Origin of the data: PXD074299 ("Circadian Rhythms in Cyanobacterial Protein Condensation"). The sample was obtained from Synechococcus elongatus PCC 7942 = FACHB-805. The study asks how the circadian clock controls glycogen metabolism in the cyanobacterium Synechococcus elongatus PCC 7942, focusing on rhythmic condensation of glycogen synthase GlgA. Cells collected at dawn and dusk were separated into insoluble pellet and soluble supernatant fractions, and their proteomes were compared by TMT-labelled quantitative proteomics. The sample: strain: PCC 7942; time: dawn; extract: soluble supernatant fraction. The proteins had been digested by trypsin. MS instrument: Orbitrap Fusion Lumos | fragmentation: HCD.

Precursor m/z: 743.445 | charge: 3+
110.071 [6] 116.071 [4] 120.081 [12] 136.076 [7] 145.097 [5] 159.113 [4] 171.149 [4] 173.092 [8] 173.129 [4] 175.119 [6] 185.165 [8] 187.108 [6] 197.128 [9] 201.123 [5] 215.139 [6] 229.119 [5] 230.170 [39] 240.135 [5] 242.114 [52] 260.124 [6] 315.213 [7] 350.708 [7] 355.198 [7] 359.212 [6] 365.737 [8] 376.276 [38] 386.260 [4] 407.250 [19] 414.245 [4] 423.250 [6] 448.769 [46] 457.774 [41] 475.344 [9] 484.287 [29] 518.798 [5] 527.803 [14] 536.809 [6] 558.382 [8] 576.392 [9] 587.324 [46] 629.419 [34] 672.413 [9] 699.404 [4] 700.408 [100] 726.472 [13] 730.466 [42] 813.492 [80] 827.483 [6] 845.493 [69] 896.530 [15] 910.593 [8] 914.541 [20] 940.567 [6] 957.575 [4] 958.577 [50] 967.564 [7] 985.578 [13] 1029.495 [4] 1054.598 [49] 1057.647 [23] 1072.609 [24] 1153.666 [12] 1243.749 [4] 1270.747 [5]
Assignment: (tmt)-EVEIITASVVLDTAT(-h2o)VK(tmt), 0.70 or (tmt)-EVEIITASVVLDT(-h2o)ATVK(tmt), 0.15 or anything else, 0.15
Ions assigned (top candidate): 145.097 -> internal TA-CO | 159.113 -> internal SV-CO | 173.092 -> internal TA | 187.108 -> internal SV | 197.128 -> internal IT-H2O | 201.123 -> internal VE-CO | 215.139 -> internal IT | 229.119 -> internal VE | 230.170 -> cleaved tag | 242.114 -> internal TAS-H2O | 260.124 -> internal TAS | 315.213 -> y(4)++ | 355.198 -> internal TAT(-h2o)V | 359.212 -> b(1) | 365.737 -> y(5)++ | 376.276 -> y(1) | 414.245 -> y(6)-H2O++ | 423.250 -> y(6)++ | 475.344 -> y(2) | 558.382 -> y(3) | 587.324 -> b(3) | 629.419 -> y(4) | 672.413 -> a(4) | 700.408 -> b(4) | 730.466 -> y(5) | 813.492 -> b(5) | 827.483 -> y(6)-H2O | 845.493 -> y(6) | 896.530 -> b(6)-H2O | 914.541 -> b(6) | 940.567 -> y(7)-H2O | 957.575 -> a(7) | 958.577 -> y(7) | 967.564 -> b(7)-H2O | 985.578 -> b(7) | 1054.598 -> b(8)-H2O | 1057.647 -> y(8) | 1072.609 -> b(8) | 1153.666 -> b(9)-H2O | 1243.749 -> y(10) | 1270.747 -> b(10)